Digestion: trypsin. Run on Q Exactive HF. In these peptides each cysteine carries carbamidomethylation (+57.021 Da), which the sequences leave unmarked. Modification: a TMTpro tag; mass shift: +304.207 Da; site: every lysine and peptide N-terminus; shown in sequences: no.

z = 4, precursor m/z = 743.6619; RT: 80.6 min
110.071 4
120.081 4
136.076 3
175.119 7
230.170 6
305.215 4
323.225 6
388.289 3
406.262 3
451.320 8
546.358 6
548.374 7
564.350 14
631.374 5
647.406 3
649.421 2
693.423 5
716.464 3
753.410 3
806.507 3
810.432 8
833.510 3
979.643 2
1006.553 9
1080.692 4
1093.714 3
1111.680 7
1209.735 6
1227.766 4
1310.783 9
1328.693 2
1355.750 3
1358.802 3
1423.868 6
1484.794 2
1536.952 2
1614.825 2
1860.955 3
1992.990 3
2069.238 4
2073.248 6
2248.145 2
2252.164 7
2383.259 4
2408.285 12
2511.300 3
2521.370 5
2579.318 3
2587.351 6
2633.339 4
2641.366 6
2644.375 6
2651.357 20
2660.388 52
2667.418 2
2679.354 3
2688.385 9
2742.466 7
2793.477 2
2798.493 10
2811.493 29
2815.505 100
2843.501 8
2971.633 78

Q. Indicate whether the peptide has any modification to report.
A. No modification to report.

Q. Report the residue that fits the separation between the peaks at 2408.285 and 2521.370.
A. Peak-to-peak difference 113.085; matches leucine or isoleucine (L/I), residue mass 113.084.

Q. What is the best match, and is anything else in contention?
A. EKLTFMEEEDKDLYIR - very strong, 99%

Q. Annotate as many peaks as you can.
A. 2971.633 is precursor, 564.350 is y4, 2408.285 is b12, 1111.680 is y6, 175.119 is y1, 2521.370 is b13, 305.215 is cleaved tag, 120.081 is imm(F), 1227.766 is b5, 1080.692 is b4, 406.262 is a1, 1860.955 is b10, 136.076 is imm(Y), 1355.750 is y8, 1358.802 is b6, 1992.990 is y13, 2667.418 is b14-NH3, 979.643 is b3, 1484.794 is y9

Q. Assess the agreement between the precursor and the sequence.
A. Error in ppm: -0.3 (calculated m/z 743.6621).

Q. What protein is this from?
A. Dipeptidyl peptidase 3 (Dpp3, O55096), residues 422 to 437; the same sequence is also encoded elsewhere (other genes: 1).

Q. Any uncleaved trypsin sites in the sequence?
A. 2 in total, after K2 and K11.

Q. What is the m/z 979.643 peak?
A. The annotation at m/z 979.643 is b3, which stands for the first 3 residues (EKL), charge 1+.